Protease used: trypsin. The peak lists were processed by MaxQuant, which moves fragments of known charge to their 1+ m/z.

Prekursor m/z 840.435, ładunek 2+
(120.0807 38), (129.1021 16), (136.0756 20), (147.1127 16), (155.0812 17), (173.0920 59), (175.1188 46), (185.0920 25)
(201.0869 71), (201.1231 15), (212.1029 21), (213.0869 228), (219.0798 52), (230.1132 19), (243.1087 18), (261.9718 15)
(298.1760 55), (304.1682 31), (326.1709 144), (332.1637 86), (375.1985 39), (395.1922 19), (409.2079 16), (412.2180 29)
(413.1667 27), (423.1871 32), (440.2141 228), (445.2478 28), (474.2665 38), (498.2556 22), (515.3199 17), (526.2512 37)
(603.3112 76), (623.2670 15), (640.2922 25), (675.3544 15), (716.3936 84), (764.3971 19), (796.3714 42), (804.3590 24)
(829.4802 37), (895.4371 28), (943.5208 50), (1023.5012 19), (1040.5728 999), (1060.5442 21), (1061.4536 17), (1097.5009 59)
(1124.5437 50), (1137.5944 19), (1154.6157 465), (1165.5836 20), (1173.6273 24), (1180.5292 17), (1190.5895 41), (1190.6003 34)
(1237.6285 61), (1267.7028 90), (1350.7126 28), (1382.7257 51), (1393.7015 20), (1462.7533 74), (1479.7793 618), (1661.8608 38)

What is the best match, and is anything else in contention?
  AEPDINPNLIEVAER	99%

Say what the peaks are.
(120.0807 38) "?", (129.1021 16) "?", (136.0756 20) "?", (147.1127 16) "?", (155.0812 17) "?", (173.0920 59) "a2", (175.1188 46) "y1", (185.0920 25) "internal PD-CO"
(201.0869 71) "b2", (201.1231 15) "?", (212.1029 21) "internal NP", (213.0869 228) "internal PD", (219.0798 52) "?", (230.1132 19) "?", (243.1087 18) "?", (261.9718 15) "?"
(298.1760 55) "?", (304.1682 31) "?", (326.1709 144) "internal PDI", (332.1637 86) "?", (375.1985 39) "y3", (395.1922 19) "?", (409.2079 16) "?", (412.2180 29) "?"
(413.1667 27) "b4", (423.1871 32) "?", (440.2141 228) "internal PDIN", (445.2478 28) "?", (474.2665 38) "y4", (498.2556 22) "a5", (515.3199 17) "?", (526.2512 37) "b5"
(603.3112 76) "y5", (623.2670 15) "b6-NH3", (640.2922 25) "b6", (675.3544 15) "?", (716.3936 84) "y6", (764.3971 19) "?", (796.3714 42) "?", (804.3590 24) "?"
(829.4802 37) "y7", (895.4371 28) "?", (943.5208 50) "y8", (1023.5012 19) "?", (1040.5728 999) "y9", (1060.5442 21) "?", (1061.4536 17) "?", (1097.5009 59) "?"
(1124.5437 50) "?", (1137.5944 19) "y10-NH3", (1154.6157 465) "y10", (1165.5836 20) "?", (1173.6273 24) "?", (1180.5292 17) "?", (1190.5895 41) "?", (1190.6003 34) "?"
(1237.6285 61) "?", (1267.7028 90) "y11", (1350.7126 28) "?", (1382.7257 51) "y12", (1393.7015 20) "?", (1462.7533 74) "y13-NH3", (1479.7793 618) "y13", (1661.8608 38) "?"